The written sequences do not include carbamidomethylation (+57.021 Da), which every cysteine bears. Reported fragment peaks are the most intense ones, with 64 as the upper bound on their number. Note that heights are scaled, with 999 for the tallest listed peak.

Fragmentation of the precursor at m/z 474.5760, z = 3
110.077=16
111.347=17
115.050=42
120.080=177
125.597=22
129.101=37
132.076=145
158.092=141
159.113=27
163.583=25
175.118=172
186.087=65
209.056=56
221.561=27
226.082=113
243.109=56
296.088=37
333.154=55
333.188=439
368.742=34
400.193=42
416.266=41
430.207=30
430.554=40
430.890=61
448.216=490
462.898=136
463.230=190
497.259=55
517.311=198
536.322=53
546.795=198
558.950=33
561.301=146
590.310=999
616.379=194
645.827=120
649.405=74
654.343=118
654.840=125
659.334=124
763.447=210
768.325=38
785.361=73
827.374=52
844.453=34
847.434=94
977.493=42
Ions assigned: 175.118 [y1]; 333.188 [y3]; 448.216 [y4]; 561.301 [y5]; 497.259 [y8 2+]; 546.795 [y9 2+]; 590.310 [y10 2+]; 654.343 [y11 2+]; 243.109 [b2]; 158.092 [y1-NH3]; 430.207 [y4-H2O]; 645.827 [y11-NH3 2+]; 226.082 [b2-NH3]; 120.080 [immonium F]; 654.840 [y11 2+ iso1]
First choice: NQSVREFLDGTR
Estimated confidence: 99%
Modified residues: none
Molecular formula: C59H96N20O21
Theoretical neutral mass: 1420.7059 Da
Precursor mass error: +0.2 ppm
Explained intensity: 59%
Bonds covered: 8 of 11
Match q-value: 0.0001
Neutral mass: 1420.706 Da
Residues the ladder does not order: R5-F7, G10-T11
Probably mixed in: NAFVTGIAR (2+), giving 186.087 [b2]; 333.154 [b3]; 416.266 [y4]; 517.311 [y5]; 616.379 [y6]; 763.447 [y7]

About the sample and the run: This sample is of Homo sapiens origin. Experimental condition: strain: HAP1; material: cells; genotype: ADO knockout, transfected with JUNB-FLAG plasmid; health: chronic myelogenous leukemia derived cell line; treatment: non-targeting control siRNA; dose: 25 nM siRNA; medium: IMDM; extract: JUNB-FLAG immunoprecipitation (Flag-Trap), Arg-C digest. The spectra come from Orbitrap Eclipse, and fragmentation was by HCD.